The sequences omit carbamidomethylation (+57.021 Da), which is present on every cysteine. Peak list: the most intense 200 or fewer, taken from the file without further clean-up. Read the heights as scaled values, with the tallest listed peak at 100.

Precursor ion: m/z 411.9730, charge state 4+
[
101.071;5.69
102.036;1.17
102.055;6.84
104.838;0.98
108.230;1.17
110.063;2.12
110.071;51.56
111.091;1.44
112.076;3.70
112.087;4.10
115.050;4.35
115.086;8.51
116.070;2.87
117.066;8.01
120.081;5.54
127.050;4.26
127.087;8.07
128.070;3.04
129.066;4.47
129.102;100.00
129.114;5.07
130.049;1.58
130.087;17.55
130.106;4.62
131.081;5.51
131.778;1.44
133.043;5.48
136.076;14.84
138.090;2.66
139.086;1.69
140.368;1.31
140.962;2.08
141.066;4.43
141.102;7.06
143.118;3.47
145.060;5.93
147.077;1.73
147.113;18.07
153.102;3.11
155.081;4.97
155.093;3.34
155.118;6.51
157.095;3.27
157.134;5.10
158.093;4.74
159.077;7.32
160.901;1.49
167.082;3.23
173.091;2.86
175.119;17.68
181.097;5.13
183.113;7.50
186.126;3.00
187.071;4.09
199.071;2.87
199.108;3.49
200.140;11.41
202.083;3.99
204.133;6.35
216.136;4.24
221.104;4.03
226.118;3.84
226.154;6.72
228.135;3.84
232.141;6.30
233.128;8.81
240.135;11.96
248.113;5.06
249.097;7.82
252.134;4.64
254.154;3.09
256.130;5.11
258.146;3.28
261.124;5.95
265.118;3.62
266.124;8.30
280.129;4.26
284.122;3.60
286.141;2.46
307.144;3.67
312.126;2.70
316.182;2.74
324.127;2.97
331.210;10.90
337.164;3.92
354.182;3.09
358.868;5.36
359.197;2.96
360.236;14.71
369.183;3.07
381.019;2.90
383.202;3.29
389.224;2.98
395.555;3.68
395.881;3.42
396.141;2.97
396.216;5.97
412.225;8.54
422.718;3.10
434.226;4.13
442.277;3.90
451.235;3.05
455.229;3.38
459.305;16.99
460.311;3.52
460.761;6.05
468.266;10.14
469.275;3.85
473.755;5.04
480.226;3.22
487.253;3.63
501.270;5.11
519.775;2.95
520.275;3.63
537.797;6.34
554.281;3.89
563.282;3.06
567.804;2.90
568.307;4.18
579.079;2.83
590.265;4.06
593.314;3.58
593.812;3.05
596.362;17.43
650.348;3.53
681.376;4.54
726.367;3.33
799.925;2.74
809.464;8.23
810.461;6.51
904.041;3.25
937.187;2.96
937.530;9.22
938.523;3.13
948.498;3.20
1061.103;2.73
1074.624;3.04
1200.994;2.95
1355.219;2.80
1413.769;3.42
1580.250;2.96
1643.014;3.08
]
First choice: GSNLAQHQNVHVGRK
Estimated confidence: confident
Precursor error: +1.5 ppm
Explained intensity: 39%
Order not shown by the fragments: G1-S2, N3-Q6, N9-V10, G13-R14
Assigned peaks:
y1 147.113
y3 360.236
y4 459.305
y5 596.362
y7 809.464
y8 937.530
y9++ 537.797
y9+++ 358.868
b2 145.060
y1-H2O 129.102
y1-NH3 130.087
y4-NH3 442.277
y8-NH3++ 460.761
y10-NH3++ 593.314
b2-H2O 127.050
b4-H2O 354.182
a2 117.066
AQH internal 337.164
Q immonium 101.071
H immonium 110.071
R-NH3 immonium 112.087
R immonium 129.114
y4 isotope 460.311
y10-NH3++ isotope 593.812
y7 isotope 810.461

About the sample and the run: Sample conditions: run type: standard. MS/MS fragmentation: HCD. These are synthetic peptides, not a digest.